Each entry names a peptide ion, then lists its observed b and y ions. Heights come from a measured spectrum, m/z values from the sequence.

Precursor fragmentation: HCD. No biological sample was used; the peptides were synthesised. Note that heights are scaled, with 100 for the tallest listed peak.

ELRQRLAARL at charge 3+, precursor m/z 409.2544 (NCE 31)
132.102 [4] (y_1)
342.201 [24] (b_5(2+))
350.235 [14] (y_6(2+))
359.240 [27] (y_3)
399.235 [11] (b_3)
414.264 [53] (y_7(2+))
430.277 [100] (y_4)
434.262 [9] (b_7(2+))
469.780 [19] (b_8(2+))
543.361 [46] (y_5)

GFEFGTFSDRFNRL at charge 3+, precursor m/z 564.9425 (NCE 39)
132.102 [12] (y_1)
205.097 [100] (b_2)
288.203 [5] (y_2)
334.140 [15] (b_3)
353.211 [59] (y_5(2+))
402.246 [7] (y_3)
410.725 [3] (y_6(2+))
454.241 [12] (y_7(2+))
527.775 [20] (y_8(2+))
549.314 [13] (y_4)
578.299 [12] (y_9(2+))
606.810 [67] (y_10(2+))
680.344 [66] (y_11(2+))
705.415 [3] (y_5)
744.865 [36] (y_12(2+))

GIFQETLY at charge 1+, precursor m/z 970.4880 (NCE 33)
171.113 [46] (b_2)
182.081 [24] (y_1)
295.165 [37] (y_2)
318.181 [100] (b_3)
396.213 [12] (y_3)
446.240 [63] (b_4)
525.255 [12] (y_4)
575.282 [80] (b_5)
676.330 [68] (b_6)
789.414 [21] (b_7)

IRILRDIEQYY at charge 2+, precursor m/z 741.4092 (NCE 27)
182.081 [19] (y_1)
270.192 [16] (b_2)
345.145 [39] (y_2)
384.248 [92] (b_6(2+))
440.790 [9] (b_7(2+))
473.203 [14] (y_3)
505.311 [100] (b_8(2+))
569.341 [59] (b_9(2+))
650.872 [77] (b_10(2+))
652.462 [11] (b_5)
684.867 [6] (y_10(2+))
715.330 [25] (y_5)
767.489 [64] (b_6)
1009.615 [9] (b_8)
1099.542 [9] (y_8)
1212.626 [37] (y_9)

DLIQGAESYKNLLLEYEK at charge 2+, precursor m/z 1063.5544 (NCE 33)
147.113 [24] (y_1)
229.118 [100] (b_2)
276.155 [26] (y_2)
342.202 [46] (b_3)
439.219 [58] (y_3)
470.261 [10] (b_4)
527.282 [13] (b_5)
568.261 [44] (y_4)
598.320 [10] (b_6)
610.301 [5] (b_11(2+))
666.843 [8] (b_12(2+))
681.345 [38] (y_5)
700.377 [2] (y_11(2+))
723.385 [4] (b_13(2+))
727.362 [9] (b_7)
764.898 [2] (y_12(2+))
779.927 [1] (b_14(2+))
794.429 [23] (y_6)
800.417 [4] (y_13(2+))
814.394 [6] (b_8)
828.928 [18] (y_14(2+))
892.957 [25] (y_15(2+))
907.513 [11] (y_7)
949.499 [16] (y_16(2+))
1006.041 [3] (y_17(2+))
1021.556 [23] (y_8)
1105.552 [5] (b_10)
1149.651 [17] (y_9)
1219.595 [12] (b_11)
1312.715 [12] (y_10)
1332.679 [8] (b_12)
1399.747 [19] (y_11)
1445.763 [5] (b_13)
1528.789 [12] (y_12)
1599.826 [7] (y_13)
1656.848 [15] (y_14)
1784.906 [2] (y_15)

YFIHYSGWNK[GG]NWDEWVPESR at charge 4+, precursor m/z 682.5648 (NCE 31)
175.119 [2] (y_1)
244.627 [26] (y_4(2+))
262.151 [14] (y_2)
294.161 [2] (y_5(2+))
311.139 [4] (b_2)
391.194 [6] (y_3)
488.246 [100] (y_4)
561.282 [4] (b_4)
587.315 [11] (y_5)
705.833 [2] (b_10(2+))
724.345 [4] (b_5)
762.855 [1] (b_11(2+))
773.394 [5] (y_6)
811.377 [3] (b_6)
855.894 [2] (b_12(2+))
868.399 [2] (b_7)
902.437 [2] (y_7)
913.408 [3] (b_13(2+))
977.929 [7] (b_14(2+))
1054.478 [4] (b_8)
1070.969 [4] (b_15(2+))
1168.521 [3] (b_9)